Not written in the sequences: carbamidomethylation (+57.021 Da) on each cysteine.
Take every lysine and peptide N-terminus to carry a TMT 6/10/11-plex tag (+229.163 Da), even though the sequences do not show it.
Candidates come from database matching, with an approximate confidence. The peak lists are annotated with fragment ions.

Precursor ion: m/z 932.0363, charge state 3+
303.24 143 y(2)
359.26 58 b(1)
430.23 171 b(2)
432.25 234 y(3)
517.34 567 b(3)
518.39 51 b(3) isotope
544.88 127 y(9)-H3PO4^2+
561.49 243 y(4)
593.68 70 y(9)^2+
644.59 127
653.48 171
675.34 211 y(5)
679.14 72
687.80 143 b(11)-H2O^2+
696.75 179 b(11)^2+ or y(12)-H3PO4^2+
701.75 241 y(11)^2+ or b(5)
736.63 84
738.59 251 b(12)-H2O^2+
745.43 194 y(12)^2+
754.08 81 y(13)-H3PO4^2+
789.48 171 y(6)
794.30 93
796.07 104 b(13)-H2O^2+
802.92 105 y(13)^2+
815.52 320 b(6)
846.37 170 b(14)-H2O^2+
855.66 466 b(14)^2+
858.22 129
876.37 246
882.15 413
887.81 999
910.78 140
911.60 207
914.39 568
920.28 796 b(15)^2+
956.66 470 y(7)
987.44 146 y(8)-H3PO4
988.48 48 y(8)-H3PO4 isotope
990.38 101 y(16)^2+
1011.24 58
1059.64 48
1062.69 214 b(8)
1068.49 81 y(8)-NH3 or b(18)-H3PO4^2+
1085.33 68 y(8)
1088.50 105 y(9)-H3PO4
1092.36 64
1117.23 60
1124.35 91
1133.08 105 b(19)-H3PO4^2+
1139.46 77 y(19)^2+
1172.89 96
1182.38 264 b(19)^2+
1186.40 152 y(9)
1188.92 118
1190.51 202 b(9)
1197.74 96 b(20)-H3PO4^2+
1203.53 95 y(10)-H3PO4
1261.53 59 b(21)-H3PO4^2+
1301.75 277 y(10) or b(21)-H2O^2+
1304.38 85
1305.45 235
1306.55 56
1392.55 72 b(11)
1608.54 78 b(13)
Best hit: EASPSNSCQDSTDTES(ph)NNEEQR
Conf.: 55%
Could also be: EASPSNSCQDSTDT(ph)ESNNEEQR (40%)
Protein match: DNA-binding protein Ikaros (IKZF1, Q13422) | Protein positions: 387-408 | Measured neutral mass: 2793.087 Da

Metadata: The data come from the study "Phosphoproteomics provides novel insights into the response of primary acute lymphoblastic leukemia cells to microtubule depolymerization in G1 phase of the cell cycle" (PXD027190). The sample comes from Homo sapiens. RIPA lysis, FASP trypsin/LysC digestion, TMT10-plex labelling, TiO2 and Fe-NTA phosphopeptide enrichment, basic pH RP fractionation into 18 super-fractions, nanoLC C18, Orbitrap Fusion Lumos SPS-MS3. The sample: strain: ALL-5 primary acute lymphoblastic leukemia cells; material: cells (G1 phase, elutriated); health: acute lymphoblastic leukemia; medium: Iscove's Modified Dulbecco's Medium with supplements; extract: phosphopeptide enriched (TiO2 and Fe-NTA). Digest: trypsin. Instrument used: Orbitrap Fusion Lumos. Low-resolution MS/MS; allow 0.5 m/z on fragment masses.